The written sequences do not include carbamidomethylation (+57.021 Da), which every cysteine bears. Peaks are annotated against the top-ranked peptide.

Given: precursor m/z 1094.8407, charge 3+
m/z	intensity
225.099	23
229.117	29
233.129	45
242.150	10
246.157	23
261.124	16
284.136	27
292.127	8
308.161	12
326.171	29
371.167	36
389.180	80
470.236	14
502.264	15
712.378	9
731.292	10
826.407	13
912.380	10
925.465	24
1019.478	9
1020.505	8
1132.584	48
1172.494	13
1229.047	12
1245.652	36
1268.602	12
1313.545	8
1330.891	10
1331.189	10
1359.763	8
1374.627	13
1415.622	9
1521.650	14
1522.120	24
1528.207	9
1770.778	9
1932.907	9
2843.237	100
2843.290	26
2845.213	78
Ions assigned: 284.136 [y3 +HAG], 371.167 [y4 +S], 470.236 [y5 +V], 826.407 [y8 +NEI], 925.465 [y9 +V], 1268.602 [y12 +DDL], 1932.907 [y17], 229.117 [b2 +EV], 326.171 [b3 +P], 1229.047 [b20^2], 308.161 [b3-18], 389.180 [int. PYQ], 502.264 [int. LPYQ]
Sequences that fit: {"EVPLPYQICSYYDEEKDDLVNEIVSHAG": "good, 90%"}
Elemental formula: C145H216N34O51S; Cleavages seen: 9 of 27; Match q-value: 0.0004

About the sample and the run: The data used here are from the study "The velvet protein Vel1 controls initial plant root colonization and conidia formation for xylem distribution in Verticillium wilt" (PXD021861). Sampled organism(s): Verticillium dahliae JR2. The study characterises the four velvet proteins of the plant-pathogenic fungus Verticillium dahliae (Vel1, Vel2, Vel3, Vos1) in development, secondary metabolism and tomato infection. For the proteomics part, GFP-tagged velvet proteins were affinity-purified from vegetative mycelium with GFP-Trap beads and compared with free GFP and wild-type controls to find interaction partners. Mycelium grown 72 h in potato dextrose medium; lysate GFP-Trap pull-down, glycine elution, chloroform-methanol precipitation, RapiGest, trypsin digestion, StageTip cleanup; nanoLC on PepMap C18 50 cm column, Q Exactive HF, HCD, label-free quantification. Recorded for this sample: strain: JR2; material: mycelium; medium: potato dextrose medium; time: 72 h growth; extract: GFP-Trap affinity pull-down. Proteolysis: trypsin. Tandem mass spectra were obtained on Q Exactive HF. Where isotope peaks gave a fragment's charge, it was converted to its singly charged m/z.